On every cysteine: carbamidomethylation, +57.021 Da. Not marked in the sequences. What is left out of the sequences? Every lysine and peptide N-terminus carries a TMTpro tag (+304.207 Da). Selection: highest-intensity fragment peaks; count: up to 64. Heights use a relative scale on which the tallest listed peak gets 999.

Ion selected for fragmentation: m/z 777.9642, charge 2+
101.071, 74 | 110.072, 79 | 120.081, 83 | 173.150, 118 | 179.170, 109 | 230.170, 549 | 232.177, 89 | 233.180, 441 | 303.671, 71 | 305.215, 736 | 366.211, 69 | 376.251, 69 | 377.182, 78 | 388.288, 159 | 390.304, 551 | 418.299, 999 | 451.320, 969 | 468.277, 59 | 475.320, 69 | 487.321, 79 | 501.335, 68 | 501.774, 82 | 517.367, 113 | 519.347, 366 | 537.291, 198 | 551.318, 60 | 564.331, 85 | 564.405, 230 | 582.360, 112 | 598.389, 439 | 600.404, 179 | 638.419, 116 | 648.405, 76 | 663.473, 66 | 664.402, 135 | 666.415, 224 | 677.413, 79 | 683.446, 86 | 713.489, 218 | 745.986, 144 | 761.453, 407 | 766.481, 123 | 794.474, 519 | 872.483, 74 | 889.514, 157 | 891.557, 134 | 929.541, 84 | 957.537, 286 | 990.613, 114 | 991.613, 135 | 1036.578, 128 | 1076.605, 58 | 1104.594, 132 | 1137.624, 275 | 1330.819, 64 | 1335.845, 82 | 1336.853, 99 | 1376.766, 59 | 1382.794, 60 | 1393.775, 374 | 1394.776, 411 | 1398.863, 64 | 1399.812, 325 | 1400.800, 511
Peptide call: ITFQYFK
Est. probability: 0.99
Theoretical neutral mass: 1553.9103 Da | Share of listed intensity explained: 52% | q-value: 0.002 | From protein: Calcipressin-1 (RCAN1, P53805) | Position in protein: 98-104 | Taxon: Homo sapiens | Stretches of unproven order: none
What each peak is: 101.071 -> immonium Q; 120.081 -> immonium F; 305.215 -> intact tag; 377.182 -> int. TFQ; 390.304 -> a1; 418.299 -> b1; 451.320 -> y1; 501.335 -> b2-H2O; 519.347 -> b2; 598.389 -> y2; 638.419 -> a3; 648.405 -> b3-H2O; 666.415 -> b3; 761.453 -> y3; 766.481 -> a4; 794.474 -> b4; 872.483 -> y4-NH3; 889.514 -> y4; 929.541 -> a5; 957.537 -> b5; 1036.578 -> y5; 1137.624 -> y6

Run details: Organism(s): Homo sapiens. Recorded for this sample: material: cells; health: childhood B cell precursor acute lymphoblastic leukemia; extract: soluble protein after heat treatment; fraction: 56. Enzyme: trypsin. Tandem mass spectra were obtained on Q Exactive HF by means of HCD fragmentation.